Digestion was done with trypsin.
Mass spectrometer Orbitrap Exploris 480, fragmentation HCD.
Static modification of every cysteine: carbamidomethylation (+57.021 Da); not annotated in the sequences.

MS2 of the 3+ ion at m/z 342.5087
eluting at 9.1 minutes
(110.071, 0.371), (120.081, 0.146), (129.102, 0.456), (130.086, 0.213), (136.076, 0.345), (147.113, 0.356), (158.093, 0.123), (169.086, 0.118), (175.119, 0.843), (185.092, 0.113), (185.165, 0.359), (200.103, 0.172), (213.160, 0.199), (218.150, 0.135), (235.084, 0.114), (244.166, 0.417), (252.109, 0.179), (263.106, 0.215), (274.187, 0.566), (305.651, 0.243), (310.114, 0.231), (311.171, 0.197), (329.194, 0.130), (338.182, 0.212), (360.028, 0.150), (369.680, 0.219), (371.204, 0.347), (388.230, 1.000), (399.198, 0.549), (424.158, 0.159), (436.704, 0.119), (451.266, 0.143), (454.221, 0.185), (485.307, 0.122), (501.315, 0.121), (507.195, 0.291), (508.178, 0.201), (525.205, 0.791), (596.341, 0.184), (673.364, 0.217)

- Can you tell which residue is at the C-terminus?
  That is arginine (R).

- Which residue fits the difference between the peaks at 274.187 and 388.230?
  Peak-to-peak difference 114.043; matches asparagine (N), residue mass 114.043.

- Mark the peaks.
  175.12  y1+
274.19  y2+
388.23  y3+
501.32  y4+
673.36  y6+
525.21  b5+
263.11  b5++
158.09  y1-NH3+
371.20  y3-NH3+
454.22  y8-NH3++
507.20  b5-H2O+
508.18  b5-NH3+
252.11  int. NH
310.11  int. HGD
424.16  int. NHGD
110.07  H immonium

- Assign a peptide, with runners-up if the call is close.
  * TNHGDINVR [99%]

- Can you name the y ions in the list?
  y1, y2, y3, y4 and y6.

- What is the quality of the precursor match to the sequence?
  Calculated m/z: 342.5089; error: -0.7 ppm.